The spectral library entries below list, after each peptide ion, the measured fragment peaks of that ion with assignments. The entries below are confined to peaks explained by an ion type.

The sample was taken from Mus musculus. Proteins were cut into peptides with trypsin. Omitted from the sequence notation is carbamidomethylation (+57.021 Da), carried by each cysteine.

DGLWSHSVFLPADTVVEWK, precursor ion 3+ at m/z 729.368
> 102.055; 50 [E immonium]
> 110.071; 103 [H immonium]
> 120.081; 916 [F immonium]
> 129.102; 183 [y1-H2O]
> 130.086; 91 [y1-NH3]
> 141.102; 317 [internal PA-CO]
> 147.113; 199 [y1]
> 159.092; 335 [W immonium]
> 169.097; 292 [internal PA]
> 173.128; 56 [internal TV-CO]
> 183.112; 49 [internal TV-H2O]
> 183.149; 114 [internal LP-CO]
> 201.123; 120 [internal TV]
> 211.143; 79 [internal LP]
> 225.097; 66 [internal SH]
> 229.118; 90 [internal VE]
> 284.124; 405 [internal PAD]
> 286.140; 73 [b3]
> 333.192; 482 [y2]
> 385.171; 188 [internal PADT]
> 444.223; 176 [y3-H2O]
> 462.233; 172 [y3]
> 472.224; 48 [b4]
> 484.240; 198 [internal PADTV]
> 513.767; 90 [y9-H2O 2+]
> 522.771; 711 [y9 2+]
> 559.256; 45 [b5]
> 561.304; 299 [y4]
> 583.309; 139 [internal PADTVV]
> 660.376; 103 [y5]
> 668.317; 101 [a6]
> 678.296; 76 [b6-H2O]
> 696.307; 135 [b6]
> 761.417; 185 [y6]
> 765.325; 146 [b7-H2O]
> 783.341; 298 [b7]
> 854.409; 85 [a8]
> 858.429; 61 [y7-H2O]
> 864.398; 449 [b8-H2O]
> 876.446; 480 [y7]
> 882.409; 448 [b8]
> 947.482; 374 [y8]
> 1001.481; 149 [a9]
> 1011.463; 117 [b9-H2O]
> 1026.521; 74 [y9-H2O]
> 1029.479; 982 [b9]
> 1044.536; 999 [y9]
> 1114.568; 70 [a10]
> 1124.553; 55 [b10-H2O]
> 1142.562; 364 [b10]
Probability: 99%

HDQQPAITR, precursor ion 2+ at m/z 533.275
> 110.071; 999 [H immonium]
> 157.133; 89 [internal AI-CO]
> 175.119; 120 [y1]
> 185.128; 40 [internal AI]
> 235.083; 41 [b2-H2O]
> 244.092; 32 [internal DQ]
> 253.093; 522 [b2]
> 259.140; 34 [y2-NH3]
> 276.164; 42 [y2]
> 282.181; 21 [internal PAI]
> 363.139; 147 [b3-H2O]
> 381.151; 76 [b3]
> 460.289; 36 [y4]
> 481.214; 36 [a4]
> 509.211; 119 [b4]
> 524.269; 77 [prec-H2O 2+]
> 524.763; 56 [prec-NH3 2+]
> 557.340; 517 [y5]
> 667.392; 20 [y6-H2O]
> 668.369; 37 [y6-NH3]
> 677.300; 41 [b6]
> 685.398; 153 [y6]
> 790.382; 38 [b7]
> 795.448; 48 [y7-H2O]
> 796.430; 118 [y7-NH3]
> 813.456; 493 [y7]
> 911.457; 28 [y8-NH3]
> 928.483; 659 [y8]
Probability: 99%